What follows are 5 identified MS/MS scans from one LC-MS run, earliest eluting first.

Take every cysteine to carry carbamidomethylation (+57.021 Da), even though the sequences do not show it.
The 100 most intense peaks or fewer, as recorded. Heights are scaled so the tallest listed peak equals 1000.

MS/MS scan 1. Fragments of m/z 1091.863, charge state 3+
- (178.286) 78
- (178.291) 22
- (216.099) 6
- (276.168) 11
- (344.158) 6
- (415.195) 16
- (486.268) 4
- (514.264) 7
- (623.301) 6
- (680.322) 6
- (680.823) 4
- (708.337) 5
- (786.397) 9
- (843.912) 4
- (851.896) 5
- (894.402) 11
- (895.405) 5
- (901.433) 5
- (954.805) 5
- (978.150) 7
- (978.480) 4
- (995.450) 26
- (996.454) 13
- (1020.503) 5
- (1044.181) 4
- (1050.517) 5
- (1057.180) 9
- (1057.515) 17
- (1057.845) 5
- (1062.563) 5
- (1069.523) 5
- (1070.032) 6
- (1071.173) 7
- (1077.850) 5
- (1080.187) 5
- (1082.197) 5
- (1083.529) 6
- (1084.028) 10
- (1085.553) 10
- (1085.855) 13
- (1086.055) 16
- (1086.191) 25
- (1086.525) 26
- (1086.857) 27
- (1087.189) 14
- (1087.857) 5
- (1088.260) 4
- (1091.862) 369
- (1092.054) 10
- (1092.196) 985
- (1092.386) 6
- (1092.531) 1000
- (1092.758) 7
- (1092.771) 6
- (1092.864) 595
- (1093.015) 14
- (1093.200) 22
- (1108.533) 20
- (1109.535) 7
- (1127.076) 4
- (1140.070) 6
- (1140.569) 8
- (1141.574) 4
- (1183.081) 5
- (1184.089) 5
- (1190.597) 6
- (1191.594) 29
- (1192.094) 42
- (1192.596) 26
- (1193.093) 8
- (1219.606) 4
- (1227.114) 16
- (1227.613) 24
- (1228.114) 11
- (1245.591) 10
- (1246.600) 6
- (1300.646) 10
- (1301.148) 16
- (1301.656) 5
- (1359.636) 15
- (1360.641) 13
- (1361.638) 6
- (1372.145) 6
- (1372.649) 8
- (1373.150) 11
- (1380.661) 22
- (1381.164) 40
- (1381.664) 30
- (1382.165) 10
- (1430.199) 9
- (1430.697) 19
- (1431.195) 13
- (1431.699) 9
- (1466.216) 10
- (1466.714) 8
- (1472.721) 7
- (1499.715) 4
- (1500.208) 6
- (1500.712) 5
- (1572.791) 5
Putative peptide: SGAQAVCFAPDKQQVDVINHLTGEAMTETR - almost certain, 99%
Elemental formula: C137H221N41O48S2
Intensity explained: 92%
Neutral mass: 3272.567 Da
Fragment annotation: 216.10 b3; 276.17 y2; 344.16 b4; 415.20 b5; 486.27 a6; 514.26 b6; 623.30 y11++; 680.32 y12++; 680.82 y12++ isotope; 708.34 y6; 786.40 y14++; 843.91 y15++; 851.90 b16++; 894.40 y8; 895.41 y8 isotope; 901.43 b17++; 995.45 y9; 996.45 y9 isotope; 1083.53 b20++; 1084.03 b20++ isotope; 1085.55 y19++; 1085.86 parent-H2O+++; 1086.06 y19++ isotope; 1086.19 parent-H2O+++ isotope; 1086.53 parent-H2O+++ 2nd isotope; 1086.86 parent-H2O+++ 3rd isotope; 1091.86 parent+++; 1092.20 parent+++ isotope; 1092.53 parent+++ 2nd isotope; 1092.86 parent+++ 3rd isotope; 1108.53 y10; 1109.54 y10 isotope; 1140.07 b21++; 1140.57 b21++ isotope; 1183.08 y21-NH3++; 1190.60 b22++; 1191.59 y21++; 1192.09 y21++ isotope; 1192.60 y21++ 2nd isotope; 1193.09 y21++ 3rd isotope; 1227.11 y22++; 1227.61 y22++ isotope; 1228.11 y22++ 2nd isotope; 1245.59 y11; 1246.60 y11 isotope; 1300.65 y23++; 1301.15 y23++ isotope; 1301.66 y23++ 2nd isotope; 1359.64 y12; 1360.64 y12 isotope; 1361.64 y12 2nd isotope; 1372.15 y24-NH3++; 1372.65 y24-NH3++ isotope; 1373.15 y24-NH3++ 2nd isotope; 1380.66 y24++; 1381.16 y24++ isotope; 1381.66 y24++ 2nd isotope; 1382.17 y24++ 3rd isotope; 1430.20 y25++; 1430.70 y25++ isotope; 1431.20 y25++ 2nd isotope; 1431.70 y25++ 3rd isotope; 1472.72 y13; 1499.72 b28++; 1500.21 b28++ isotope; 1500.71 b28++ 2nd isotope

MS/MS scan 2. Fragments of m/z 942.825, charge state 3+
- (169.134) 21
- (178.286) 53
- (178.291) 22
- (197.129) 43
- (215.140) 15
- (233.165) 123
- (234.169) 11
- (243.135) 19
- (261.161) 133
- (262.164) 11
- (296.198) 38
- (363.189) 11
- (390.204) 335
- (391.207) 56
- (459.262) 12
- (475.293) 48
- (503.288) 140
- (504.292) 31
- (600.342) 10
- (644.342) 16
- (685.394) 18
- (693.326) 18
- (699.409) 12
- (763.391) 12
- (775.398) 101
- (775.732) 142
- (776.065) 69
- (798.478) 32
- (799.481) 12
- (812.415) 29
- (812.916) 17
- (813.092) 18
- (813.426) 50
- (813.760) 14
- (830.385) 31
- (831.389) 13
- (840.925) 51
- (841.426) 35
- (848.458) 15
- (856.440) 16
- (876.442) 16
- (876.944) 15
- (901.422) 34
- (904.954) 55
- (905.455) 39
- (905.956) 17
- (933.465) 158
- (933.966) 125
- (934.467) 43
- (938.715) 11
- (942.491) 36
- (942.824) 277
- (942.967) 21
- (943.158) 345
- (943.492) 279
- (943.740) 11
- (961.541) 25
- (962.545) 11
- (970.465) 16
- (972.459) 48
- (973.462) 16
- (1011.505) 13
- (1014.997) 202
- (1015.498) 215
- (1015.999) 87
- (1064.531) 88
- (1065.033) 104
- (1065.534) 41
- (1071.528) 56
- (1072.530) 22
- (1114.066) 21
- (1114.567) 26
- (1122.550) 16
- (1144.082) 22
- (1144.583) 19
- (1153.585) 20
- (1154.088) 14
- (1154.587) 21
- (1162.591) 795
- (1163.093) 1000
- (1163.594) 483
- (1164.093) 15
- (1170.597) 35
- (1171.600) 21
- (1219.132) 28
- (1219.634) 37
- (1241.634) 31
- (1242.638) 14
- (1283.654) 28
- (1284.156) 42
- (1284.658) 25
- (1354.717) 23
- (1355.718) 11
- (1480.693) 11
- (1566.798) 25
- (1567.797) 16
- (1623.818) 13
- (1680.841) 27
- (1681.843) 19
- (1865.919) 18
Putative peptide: FIEIPVVYGGAGGPDLAVVAAHCGLSEK - almost certain, 99%
Elemental formula: C128H200N32O38S
Intensity explained: 90%
Neutral mass: 2825.453 Da
Fragment annotation: 169.13 int(PV-CO); 197.13 int(PV); 215.14 int(IE-CO); 233.17 a2; 234.17 a2 isotope; 243.14 int(IE); 261.16 b2; 262.16 b2 isotope; 296.20 int(PVV); 363.19 y3; 390.20 b3; 391.21 b3 isotope; 459.26 int(PVVY); 475.29 a4; 503.29 b4; 504.29 b4 isotope; 600.34 b5; 693.33 y6; 699.41 b6; 798.48 b7; 799.48 b7 isotope; 812.42 y16++; 812.92 y16++ isotope; 813.09 y25+++; 813.43 y25+++ isotope; 813.76 y25+++ 2nd isotope; 830.39 y7; 831.39 y7 isotope; 840.93 y17++; 841.43 y17++ isotope; 876.44 y18++; 876.94 y18++ isotope; 901.42 y8; 904.95 y19++; 905.46 y19++ isotope; 905.96 y19++ 2nd isotope; 933.47 y20++; 933.97 y20++ isotope; 934.47 y20++ 2nd isotope; 942.82 parent+++; 943.16 parent+++ isotope; 943.49 parent+++ 2nd isotope; 961.54 b8; 962.55 b8 isotope; 972.46 y9; 973.46 y9 isotope; 1015.00 y21++; 1015.50 y21++ isotope; 1016.00 y21++ 2nd isotope; 1064.53 y22++; 1065.03 y22++ isotope; 1065.53 y22++ 2nd isotope; 1071.53 y10; 1072.53 y10 isotope; 1114.07 y23++; 1114.57 y23++ isotope; 1162.59 y24++; 1163.09 y24++ isotope; 1163.59 y24++ 2nd isotope; 1164.09 y24++ 3rd isotope; 1170.60 y11; 1171.60 y11 isotope; 1219.13 y25++; 1219.63 y25++ isotope; 1241.63 y12; 1242.64 y12 isotope; 1283.65 y26++; 1284.16 y26++ isotope; 1284.66 y26++ 2nd isotope; 1354.72 y13; 1355.72 y13 isotope; 1566.80 y15; 1567.80 y15 isotope; 1623.82 y16; 1680.84 y17; 1681.84 y17 isotope; 1865.92 y20

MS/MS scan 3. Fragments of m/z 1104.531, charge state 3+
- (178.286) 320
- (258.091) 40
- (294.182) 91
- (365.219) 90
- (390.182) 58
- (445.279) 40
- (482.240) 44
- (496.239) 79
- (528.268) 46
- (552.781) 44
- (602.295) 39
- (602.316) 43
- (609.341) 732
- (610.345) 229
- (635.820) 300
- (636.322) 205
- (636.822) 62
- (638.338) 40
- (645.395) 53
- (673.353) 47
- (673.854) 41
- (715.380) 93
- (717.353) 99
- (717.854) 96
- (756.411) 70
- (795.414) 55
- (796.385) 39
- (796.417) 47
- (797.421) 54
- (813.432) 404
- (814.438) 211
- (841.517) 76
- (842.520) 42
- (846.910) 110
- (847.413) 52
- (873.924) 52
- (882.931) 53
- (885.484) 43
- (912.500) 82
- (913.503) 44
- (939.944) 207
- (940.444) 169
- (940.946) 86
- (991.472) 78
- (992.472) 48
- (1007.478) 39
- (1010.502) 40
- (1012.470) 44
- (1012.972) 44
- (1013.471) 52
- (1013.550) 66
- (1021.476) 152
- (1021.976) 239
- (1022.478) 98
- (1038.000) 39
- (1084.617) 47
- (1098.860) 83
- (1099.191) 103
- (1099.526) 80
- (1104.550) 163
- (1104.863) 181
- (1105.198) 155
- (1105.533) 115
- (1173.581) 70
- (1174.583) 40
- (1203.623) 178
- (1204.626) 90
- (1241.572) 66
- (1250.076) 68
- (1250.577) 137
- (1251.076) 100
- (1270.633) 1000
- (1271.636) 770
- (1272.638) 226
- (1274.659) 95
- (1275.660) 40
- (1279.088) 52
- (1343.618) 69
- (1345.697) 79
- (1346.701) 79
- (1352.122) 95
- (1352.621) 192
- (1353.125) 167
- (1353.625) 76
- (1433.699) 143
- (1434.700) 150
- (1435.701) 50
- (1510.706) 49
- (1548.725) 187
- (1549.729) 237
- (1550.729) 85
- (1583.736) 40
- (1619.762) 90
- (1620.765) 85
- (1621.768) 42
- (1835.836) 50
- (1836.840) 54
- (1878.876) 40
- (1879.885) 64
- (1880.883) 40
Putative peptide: CTKPGGYNLIVAAMDTADYPCTVGFPFAFK - almost certain, 99%
Elemental formula: C151H223N35O43S3
Intensity explained: 84%
Neutral mass: 3310.571 Da
Fragment annotation: 258.09 int(PC); 294.18 y2; 365.22 y3; 390.18 b3; 496.24 b9++; 552.78 b10++; 602.30 int(PGGYNL); 602.32 b11++; 609.34 y5; 610.35 y5 isotope; 635.82 y11++; 636.32 y11++ isotope; 636.82 y11++ 2nd isotope; 673.35 b13++; 673.85 b13++ isotope; 717.35 y12++; 717.85 y12++ isotope; 756.41 y6; 796.39 b15++; 813.43 y7; 814.44 y7 isotope; 846.91 b16++; 847.41 b16++ isotope; 873.92 b17-NH3++; 912.50 y8; 913.50 y8 isotope; 939.94 b18++; 940.44 b18++ isotope; 940.95 b18++ 2nd isotope; 991.47 b9; 992.47 b9 isotope; 1012.47 b19-H2O++; 1012.97 b19-H2O++ isotope; 1013.47 b19-H2O++ 2nd isotope; 1013.55 y9; 1021.48 b19++; 1021.98 b19++ isotope; 1022.48 b19++ 2nd isotope; 1098.86 parent-NH3+++; 1099.19 parent-NH3+++ isotope; 1099.53 parent-NH3+++ 2nd isotope; 1173.58 y10; 1174.58 y10 isotope; 1203.62 b11; 1204.63 b11 isotope; 1241.57 b23-NH3++; 1250.08 b23++; 1250.58 b23++ isotope; 1251.08 b23++ 2nd isotope; 1270.63 y11; 1271.64 y11 isotope; 1272.64 y11 2nd isotope; 1274.66 b12; 1275.66 b12 isotope; 1343.62 b25-NH3++; 1345.70 b13; 1346.70 b13 isotope; 1352.12 b25++; 1352.62 b25++ isotope; 1353.13 b25++ 2nd isotope; 1353.63 b25++ 3rd isotope; 1433.70 y12; 1434.70 y12 isotope; 1435.70 y12 2nd isotope; 1548.73 y13; 1549.73 y13 isotope; 1550.73 y13 2nd isotope; 1619.76 y14; 1620.77 y14 isotope; 1621.77 y14 2nd isotope; 1835.84 y16; 1836.84 y16 isotope; 1878.88 b18; 1879.89 b18 isotope; 1880.88 b18 2nd isotope

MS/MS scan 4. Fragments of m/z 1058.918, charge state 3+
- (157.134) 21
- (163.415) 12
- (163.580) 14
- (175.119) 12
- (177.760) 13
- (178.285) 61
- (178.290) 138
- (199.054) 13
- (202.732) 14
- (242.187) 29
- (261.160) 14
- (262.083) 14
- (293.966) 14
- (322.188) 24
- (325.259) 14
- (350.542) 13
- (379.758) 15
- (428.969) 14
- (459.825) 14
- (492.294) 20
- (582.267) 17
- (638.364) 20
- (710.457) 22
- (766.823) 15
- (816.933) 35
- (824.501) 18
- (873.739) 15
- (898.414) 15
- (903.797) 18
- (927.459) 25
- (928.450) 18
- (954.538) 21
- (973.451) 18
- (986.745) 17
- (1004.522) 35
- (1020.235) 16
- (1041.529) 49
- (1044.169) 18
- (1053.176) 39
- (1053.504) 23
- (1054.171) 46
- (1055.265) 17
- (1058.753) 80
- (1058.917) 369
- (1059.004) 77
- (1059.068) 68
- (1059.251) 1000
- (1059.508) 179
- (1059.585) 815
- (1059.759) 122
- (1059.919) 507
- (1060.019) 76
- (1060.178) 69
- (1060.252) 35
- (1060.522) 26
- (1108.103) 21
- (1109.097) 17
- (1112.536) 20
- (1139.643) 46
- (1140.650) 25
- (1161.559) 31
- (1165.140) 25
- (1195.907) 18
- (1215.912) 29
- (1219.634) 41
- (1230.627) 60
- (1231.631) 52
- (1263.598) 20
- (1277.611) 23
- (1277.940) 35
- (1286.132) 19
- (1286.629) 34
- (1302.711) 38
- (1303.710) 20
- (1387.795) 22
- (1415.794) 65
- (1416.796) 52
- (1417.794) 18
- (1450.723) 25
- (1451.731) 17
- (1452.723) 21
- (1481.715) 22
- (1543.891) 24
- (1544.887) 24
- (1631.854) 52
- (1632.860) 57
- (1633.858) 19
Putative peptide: RVLLLDNLSDYIKPGMSVEAIQGIIASMK - highly likely, 90%
Elemental formula: C141H240N36O42S2
Intensity explained: 59%
Neutral mass: 3173.732 Da
Fragment annotation: 710.46 b6; 824.50 b7; 1058.92 parent+++; 1059.25 parent+++ isotope; 1059.59 parent+++ 2nd isotope; 1059.92 parent+++ 3rd isotope; 1108.10 b20++; 1139.64 b10; 1140.65 b10 isotope; 1302.71 b11; 1303.71 b11 isotope; 1387.80 a12; 1415.79 b12; 1416.80 b12 isotope; 1417.79 b12 2nd isotope; 1543.89 b13; 1544.89 b13 isotope; 1631.85 y16; 1632.86 y16 isotope; 1633.86 y16 2nd isotope

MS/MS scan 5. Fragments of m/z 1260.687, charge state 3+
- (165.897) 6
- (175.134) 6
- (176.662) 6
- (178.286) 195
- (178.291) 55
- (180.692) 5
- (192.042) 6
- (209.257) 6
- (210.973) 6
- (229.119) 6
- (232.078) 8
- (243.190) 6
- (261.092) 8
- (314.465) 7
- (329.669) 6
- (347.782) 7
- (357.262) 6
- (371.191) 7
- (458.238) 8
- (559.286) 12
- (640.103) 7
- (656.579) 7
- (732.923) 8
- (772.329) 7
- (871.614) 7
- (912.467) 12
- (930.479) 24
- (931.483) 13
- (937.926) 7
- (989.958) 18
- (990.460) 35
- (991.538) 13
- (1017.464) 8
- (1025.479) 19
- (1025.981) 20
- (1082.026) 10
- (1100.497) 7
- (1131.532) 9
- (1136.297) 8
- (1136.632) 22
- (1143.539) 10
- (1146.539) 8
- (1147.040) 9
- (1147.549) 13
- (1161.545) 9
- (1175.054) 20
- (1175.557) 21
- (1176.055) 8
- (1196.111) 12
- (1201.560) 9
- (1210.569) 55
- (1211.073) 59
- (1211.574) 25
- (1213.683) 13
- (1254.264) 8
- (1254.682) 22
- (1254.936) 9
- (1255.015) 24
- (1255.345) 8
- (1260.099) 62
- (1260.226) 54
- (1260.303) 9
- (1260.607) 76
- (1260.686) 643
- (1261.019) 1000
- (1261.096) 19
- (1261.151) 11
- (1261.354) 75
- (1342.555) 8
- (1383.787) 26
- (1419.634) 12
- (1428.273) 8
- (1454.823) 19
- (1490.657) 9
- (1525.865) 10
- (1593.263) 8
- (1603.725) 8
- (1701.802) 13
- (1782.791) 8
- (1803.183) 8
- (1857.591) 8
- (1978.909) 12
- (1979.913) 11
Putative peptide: EMLPLVDKPLIQYVVNECIAAGITEIVLVTHSSK - highly likely, 90%
Elemental formula: C170H283N41O51S2
Intensity explained: 62%
Neutral mass: 3779.039 Da
Fragment annotation: 261.09 b2; 458.24 y4; 559.29 y5; 991.54 b17++; 1136.30 y31+++; 1136.63 b10; 1213.68 y11; 1254.68 parent-H2O+++; 1255.02 parent-H2O+++ isotope; 1255.35 parent-H2O+++ 2nd isotope; 1260.69 parent+++; 1261.02 parent+++ isotope; 1261.35 parent+++ 2nd isotope; 1383.79 y13; 1454.82 y14; 1525.87 y15

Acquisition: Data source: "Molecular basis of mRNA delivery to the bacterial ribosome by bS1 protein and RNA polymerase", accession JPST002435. The sample was sourced from Escherichia coli. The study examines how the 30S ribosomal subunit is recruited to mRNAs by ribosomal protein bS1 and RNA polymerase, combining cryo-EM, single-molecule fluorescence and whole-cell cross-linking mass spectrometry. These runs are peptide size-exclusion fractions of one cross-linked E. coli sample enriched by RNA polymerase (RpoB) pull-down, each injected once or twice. Whole-cell cross-linking of E. coli, RpoB pull-down, digestion, peptide size-exclusion chromatography fractionation; LC-MS/MS on Orbitrap Fusion Lumos. Conditions of this sample: fraction: peptide SEC fraction 6. For digestion, trypsin was used. Instrument: Orbitrap Fusion Lumos (fragmentation by HCD).